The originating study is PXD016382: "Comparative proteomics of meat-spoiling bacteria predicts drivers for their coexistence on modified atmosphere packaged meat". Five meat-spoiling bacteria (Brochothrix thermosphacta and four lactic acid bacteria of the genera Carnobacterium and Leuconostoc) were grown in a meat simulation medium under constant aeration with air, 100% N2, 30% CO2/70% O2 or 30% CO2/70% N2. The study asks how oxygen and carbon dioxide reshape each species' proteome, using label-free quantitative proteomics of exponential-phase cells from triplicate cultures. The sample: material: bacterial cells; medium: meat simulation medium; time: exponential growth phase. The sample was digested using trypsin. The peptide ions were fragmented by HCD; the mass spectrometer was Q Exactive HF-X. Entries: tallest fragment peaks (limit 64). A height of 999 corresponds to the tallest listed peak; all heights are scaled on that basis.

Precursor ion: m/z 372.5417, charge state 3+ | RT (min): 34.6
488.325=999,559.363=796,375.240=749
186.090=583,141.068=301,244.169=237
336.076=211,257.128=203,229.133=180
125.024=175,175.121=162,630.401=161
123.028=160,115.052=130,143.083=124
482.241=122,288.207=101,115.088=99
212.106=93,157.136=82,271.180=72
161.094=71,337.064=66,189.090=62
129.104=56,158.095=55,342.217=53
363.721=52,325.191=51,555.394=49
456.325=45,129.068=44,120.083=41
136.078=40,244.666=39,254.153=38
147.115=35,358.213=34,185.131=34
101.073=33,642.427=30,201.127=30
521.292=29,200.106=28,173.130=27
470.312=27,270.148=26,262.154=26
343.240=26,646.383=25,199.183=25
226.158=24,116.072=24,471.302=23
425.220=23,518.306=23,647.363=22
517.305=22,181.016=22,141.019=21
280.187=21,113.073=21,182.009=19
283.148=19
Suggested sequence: QHVGVLGYSR 90%
Modified residues: none
Error: +13.4 ppm
Bonds covered: 5 of 9
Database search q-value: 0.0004
Precursor neutral mass: 1114.603 Da
Residues the ladder does not order: Q1-V5
Matched peaks: 175.121 -> y(1), 262.154 -> y(2), 425.220 -> y(3), 482.241 -> y(4), 521.292 -> b(5), 158.095 -> y(1)-17, 101.073 -> a(1), 136.078 -> imm Y
Looks chimeric with: GGAALSIR, charge 2, m/z 372.73; its peaks: 115.052 -> b(2), 186.090 -> b(3), 257.128 -> b(4), 288.207 -> y(2), 375.240 -> y(3), 488.325 -> y(4), 559.363 -> y(5), 630.401 -> y(6)